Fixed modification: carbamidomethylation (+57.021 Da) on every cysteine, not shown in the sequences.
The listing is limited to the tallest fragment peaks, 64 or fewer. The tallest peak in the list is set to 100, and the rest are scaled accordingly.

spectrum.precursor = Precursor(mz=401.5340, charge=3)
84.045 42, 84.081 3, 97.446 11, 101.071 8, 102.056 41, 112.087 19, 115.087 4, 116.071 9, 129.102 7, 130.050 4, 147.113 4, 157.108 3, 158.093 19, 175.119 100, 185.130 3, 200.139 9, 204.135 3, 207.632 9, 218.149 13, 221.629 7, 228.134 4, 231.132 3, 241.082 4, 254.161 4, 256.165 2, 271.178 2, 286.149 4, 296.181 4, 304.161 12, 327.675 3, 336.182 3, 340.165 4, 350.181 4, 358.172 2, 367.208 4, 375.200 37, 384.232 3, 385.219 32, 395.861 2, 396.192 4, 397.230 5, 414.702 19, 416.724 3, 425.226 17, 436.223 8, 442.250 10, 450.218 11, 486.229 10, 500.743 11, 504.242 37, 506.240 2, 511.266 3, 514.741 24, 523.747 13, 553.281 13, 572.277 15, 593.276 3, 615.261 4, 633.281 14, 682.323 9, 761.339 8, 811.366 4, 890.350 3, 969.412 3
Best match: RREQEEAER
Estimated probability: 99%
Calculated monoisotopic mass: 1201.5800 Da; Mass error: +0.2 ppm; Bond coverage: 8 of 8; Protein match: Capping protein-inhibiting regulator of actin dynamics (Cracd, Q5PR69); Observed mass: 1201.580 Da
Peaks accounted for: immonium E-H2O at 84.045; immonium Q at 101.071; immonium E at 102.056; immonium R-NH3 at 112.087; b2(2+) at 157.108; y1-NH3 at 158.093; y1 at 175.119; b3(2+) at 221.629; y2-H2O at 286.149; b2-NH3 at 296.181; y2 at 304.161; b5(2+) at 350.181; y3-NH3 at 358.172; y3 at 375.200; precursor-NH3(3+) at 395.861; b6(2+) at 414.702; b3-NH3 at 425.226; b3 at 442.250; b7(2+) at 450.218; y4-H2O at 486.229; y4 at 504.242; b8(2+) at 514.741; y8(2+) at 523.747; b4-NH3 at 553.281; y5 at 633.281; b5-NH3 at 682.323; y6 at 761.339; b6-NH3 at 811.366

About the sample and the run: organism=Mus musculus. The study asks whether activated Gαo directly binds effector proteins in the brain. Gαo complexes were immunopurified from mouse brain lysates pretreated with GDP or GTPγS, with control IgG immunoprecipitations as negative controls, in triplicate, and analysed by LC-MS/MS to find proteins enriched with active Gαo. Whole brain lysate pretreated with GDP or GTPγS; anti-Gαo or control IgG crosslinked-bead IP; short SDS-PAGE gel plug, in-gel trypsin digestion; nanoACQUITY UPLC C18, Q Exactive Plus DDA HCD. Experimental condition: material: whole brain lysate immunoprecipitate; treatment: control IgG IP; extract: gel plug in-gel tryptic digest. The protease used was trypsin. Data were collected with HCD fragmentation on Q Exactive Plus.